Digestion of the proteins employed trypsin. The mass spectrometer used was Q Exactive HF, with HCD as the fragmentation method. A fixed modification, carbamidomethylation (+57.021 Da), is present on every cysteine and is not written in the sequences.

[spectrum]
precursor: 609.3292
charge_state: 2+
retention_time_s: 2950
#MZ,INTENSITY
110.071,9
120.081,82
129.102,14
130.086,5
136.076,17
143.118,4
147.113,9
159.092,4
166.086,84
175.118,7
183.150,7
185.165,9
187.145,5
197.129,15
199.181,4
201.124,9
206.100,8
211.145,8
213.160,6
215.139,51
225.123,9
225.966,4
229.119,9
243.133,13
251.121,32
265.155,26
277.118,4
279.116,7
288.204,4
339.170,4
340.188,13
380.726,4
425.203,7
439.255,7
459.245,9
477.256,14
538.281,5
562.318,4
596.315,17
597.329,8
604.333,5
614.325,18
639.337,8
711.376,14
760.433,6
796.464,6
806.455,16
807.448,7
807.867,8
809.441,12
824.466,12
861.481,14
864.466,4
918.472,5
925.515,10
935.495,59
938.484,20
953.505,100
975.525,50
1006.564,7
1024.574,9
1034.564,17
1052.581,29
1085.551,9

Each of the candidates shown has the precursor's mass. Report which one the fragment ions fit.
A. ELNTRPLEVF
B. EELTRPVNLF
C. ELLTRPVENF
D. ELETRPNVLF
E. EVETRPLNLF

Result: A, ELNTRPLEVF. Matched b and y ions: 13 for A, 2 for B, 4 for C, 4 for D and 3 for E.

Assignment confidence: very strong
What each peak is: b8 = 953.505, y1 = 166.086, imm(F) = 120.081, b8-H2O = 935.495, a2 = 215.139, y8 = 975.525, b9 = 1052.581, y2 = 265.155, b5 = 614.325, b9-H2O = 1034.564, b5-H2O = 596.315, b7-H2O = 806.455, b8 2+ = 477.256, y7 = 861.481, b6 = 711.376, internal-PLE = 340.188, b2 = 243.133, b7 = 824.466, a8 = 925.515, a9 = 1024.574, internal-EV-CO = 201.124, internal-EV = 229.119, b2-H2O = 225.123, internal-PL = 211.145, internal-PL-CO = 183.150, internal-PLEV = 439.255, y6 = 760.433, a7 = 796.464, y5 = 604.333, b3-H2O = 339.170